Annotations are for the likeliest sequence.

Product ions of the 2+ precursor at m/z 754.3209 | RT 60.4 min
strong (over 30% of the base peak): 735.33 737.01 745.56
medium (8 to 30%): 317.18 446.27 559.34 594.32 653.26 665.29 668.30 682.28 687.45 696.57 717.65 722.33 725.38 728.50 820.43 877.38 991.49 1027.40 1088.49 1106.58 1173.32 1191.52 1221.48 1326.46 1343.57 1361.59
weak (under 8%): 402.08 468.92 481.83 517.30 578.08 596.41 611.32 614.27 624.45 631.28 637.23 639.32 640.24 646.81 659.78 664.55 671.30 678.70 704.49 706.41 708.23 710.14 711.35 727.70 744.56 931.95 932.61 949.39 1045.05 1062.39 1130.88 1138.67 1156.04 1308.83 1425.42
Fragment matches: 317.18 is y3, 446.27 is y4, 559.34 is y5, 706.41 is y6, 820.43 is y7, 877.38 is y8, 991.49 is y9, 1106.58 is y10, 1221.48 is y11, 611.32 is y11^2, 668.30 is y12^2, 402.08 is b4, 517.30 is b5, 631.28 is b6, 949.39 is b9, 1062.39 is b10, 1191.52 is b11, 1361.59 is b13, 1088.49 is y10-H2O, 614.27 is b6-NH3, 671.30 is b7-NH3, 1173.32 is b11-H2O, 1343.57 is b13-H2O, 745.56 is parent-H2O^2
Ranked matches: {"DGNDDNGNM[Oxidation]LEGLK": 0.99}
PTMs: oxidation on M9; Chemical formula: C58H94N18O27S; From protein: Spider silk-constituting element SpiCE-NMi1 (SpiCE-NMi1, A0A8X6WI55); Order not shown by the fragments: D1-G2, G12-L13

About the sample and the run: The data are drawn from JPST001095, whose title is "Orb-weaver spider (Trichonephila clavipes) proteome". The material is from Trichonephila clavipes. The peptides come from proteins digested with trypsin. Measurements were performed with LTQ Orbitrap as the instrument. Low-resolution MS/MS; allow 0.5 m/z on fragment masses.